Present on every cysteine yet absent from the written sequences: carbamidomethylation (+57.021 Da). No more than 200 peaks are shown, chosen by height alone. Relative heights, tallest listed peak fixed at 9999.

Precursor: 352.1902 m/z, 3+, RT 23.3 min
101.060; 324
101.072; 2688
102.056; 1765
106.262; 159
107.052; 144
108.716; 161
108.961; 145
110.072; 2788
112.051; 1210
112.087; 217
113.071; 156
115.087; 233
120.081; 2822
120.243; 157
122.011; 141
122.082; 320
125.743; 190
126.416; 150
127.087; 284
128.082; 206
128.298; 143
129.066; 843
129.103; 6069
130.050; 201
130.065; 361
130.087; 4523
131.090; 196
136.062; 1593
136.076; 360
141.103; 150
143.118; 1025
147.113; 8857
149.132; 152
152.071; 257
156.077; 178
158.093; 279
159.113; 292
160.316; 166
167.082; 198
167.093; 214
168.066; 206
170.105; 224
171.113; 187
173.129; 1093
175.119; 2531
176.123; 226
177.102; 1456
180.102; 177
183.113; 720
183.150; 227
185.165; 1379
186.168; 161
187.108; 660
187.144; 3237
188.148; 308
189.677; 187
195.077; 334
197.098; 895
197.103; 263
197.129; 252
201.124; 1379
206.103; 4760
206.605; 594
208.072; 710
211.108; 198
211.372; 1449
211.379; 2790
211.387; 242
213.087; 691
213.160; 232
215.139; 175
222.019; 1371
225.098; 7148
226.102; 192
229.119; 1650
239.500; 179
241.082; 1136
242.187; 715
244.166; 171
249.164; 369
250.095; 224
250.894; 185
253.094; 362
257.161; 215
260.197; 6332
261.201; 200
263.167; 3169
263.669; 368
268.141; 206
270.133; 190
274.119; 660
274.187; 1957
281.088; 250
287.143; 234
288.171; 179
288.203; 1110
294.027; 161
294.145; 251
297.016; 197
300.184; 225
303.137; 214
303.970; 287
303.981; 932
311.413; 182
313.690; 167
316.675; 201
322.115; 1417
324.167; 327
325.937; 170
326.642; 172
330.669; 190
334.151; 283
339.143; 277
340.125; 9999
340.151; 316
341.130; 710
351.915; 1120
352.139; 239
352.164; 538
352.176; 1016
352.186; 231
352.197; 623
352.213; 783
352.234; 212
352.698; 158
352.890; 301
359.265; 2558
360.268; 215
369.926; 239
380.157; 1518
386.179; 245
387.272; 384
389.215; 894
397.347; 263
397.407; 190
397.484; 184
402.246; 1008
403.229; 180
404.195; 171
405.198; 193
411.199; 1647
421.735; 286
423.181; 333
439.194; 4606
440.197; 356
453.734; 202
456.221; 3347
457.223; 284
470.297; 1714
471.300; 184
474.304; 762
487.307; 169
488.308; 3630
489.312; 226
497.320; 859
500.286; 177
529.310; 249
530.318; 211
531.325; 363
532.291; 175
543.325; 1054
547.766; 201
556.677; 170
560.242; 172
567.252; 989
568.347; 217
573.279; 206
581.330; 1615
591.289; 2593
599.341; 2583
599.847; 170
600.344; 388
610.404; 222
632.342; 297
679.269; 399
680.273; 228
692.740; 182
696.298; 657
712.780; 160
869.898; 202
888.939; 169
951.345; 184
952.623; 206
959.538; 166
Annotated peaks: y1 +K 147.11, y2 +L 260.20, y3 +V 359.27, y4 +E 488.31, b2 +SH 225.10, b3 +D 340.13, b4 +V 439.19, b5 +Q 567.25, b6 +E 696.30, y1-H2O 129.10, y1-NH3 130.09, y2-H2O 242.19, y4-H2O 470.30, y5-NH3 599.34, b3-H2O 322.12, b6-NH3 679.27, a2 197.10, a4 411.20, internal VL-CO 185.17, internal EV-CO 201.12, internal EV-H2O 211.11, internal VL 213.16, internal EV 229.12, internal HD 253.09, internal HDV 352.16, Imm-Q 101.07, Imm-E 102.06, Imm-H 110.07, y1-NH3 iso1 131.09, internal VL-CO iso1 186.17, b2 iso1 226.10, y2 iso1 261.20, b3 iso1 341.13, y3 iso1 360.27, b4 iso1 440.20, y4-H2O iso1 471.30, y4 iso1 489.31, y5-NH3 iso1 600.34, b6-NH3 iso1 680.27
Leading candidate: SHDVQEVLK [0.99]
PTMs: none
Monoisotopic mass: 1053.5455 Da
Precursor mass error: +3.1 ppm
Backbone bonds with an ion: 7 of 8
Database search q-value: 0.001
Organism: Mus musculus
Precursor neutral mass: 1053.549 Da
Residues whose order the peaks leave open: S1-H2

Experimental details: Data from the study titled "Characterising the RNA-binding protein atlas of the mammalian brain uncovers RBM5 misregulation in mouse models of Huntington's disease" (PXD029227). This one is from Mus musculus. Experimental condition: material: brain hemisphere dissociated cells; genotype: wild type (R6/2 littermate); treatment: UV cross-linked (254 nm); extract: oligo(dT) pull-down of RNA-bound peptides; method: Q Exactive HF, C18 nanoLC, DDA. Protein digestion was performed with trypsin. The experiment used HCD for fragmentation.